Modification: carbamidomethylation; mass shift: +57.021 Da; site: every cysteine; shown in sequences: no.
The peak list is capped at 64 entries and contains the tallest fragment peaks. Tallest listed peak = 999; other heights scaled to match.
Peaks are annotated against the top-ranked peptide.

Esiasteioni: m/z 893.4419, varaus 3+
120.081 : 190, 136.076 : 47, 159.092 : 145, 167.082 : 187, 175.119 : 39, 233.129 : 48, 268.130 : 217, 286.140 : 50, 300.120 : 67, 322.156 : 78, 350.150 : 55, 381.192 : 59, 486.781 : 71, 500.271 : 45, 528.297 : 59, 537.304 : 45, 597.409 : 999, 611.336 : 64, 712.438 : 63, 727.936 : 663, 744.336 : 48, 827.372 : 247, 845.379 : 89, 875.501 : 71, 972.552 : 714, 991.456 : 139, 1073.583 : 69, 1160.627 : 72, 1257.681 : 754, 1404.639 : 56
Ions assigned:
y1 +R	175.119
y5	597.409
y6 +D	712.438
y7 +Y	875.501
y8 +P	972.552
y8++	486.781
y9++ +T	537.304
y10 +S	1160.627
y11 +P	1257.681
b2 +WY	350.150
b7	991.456
y9-H2O++	528.297
b11-NH3	1404.639
a2	322.156
int(PST-H2O)	268.130
int(PST)	286.140
int(PPW)	381.192
int(PPWFSE)	744.336
imm(F)	120.081
imm(Y)	136.076
imm(W)	159.092
Candidate: WYNPPWFSETIPSTPYDPLVLR (0.90)
Chemical formula: C130H180N28O34
Theoretical neutral mass: 2677.3217 Da
Mass error: -6.6 ppm
Explained intensity: 73%
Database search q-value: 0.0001
Protein: Asparagine synthetase [glutamine-hydrolyzing] (LOC101259236, A0A3Q7G667)
Protein positions: 190-211
Taxon: Solanum lycopersicum
Residues the ladder does not order: W1-Y2, N3-F7, S8-I11, P18-L21

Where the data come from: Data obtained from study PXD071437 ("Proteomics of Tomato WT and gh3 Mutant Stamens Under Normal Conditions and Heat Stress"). Species: Solanum lycopersicum. Conditions of this sample: strain: Micro-Tom; material: stamens from 10 mm floral buds. Digested with trypsin. Data acquired on Q Exactive.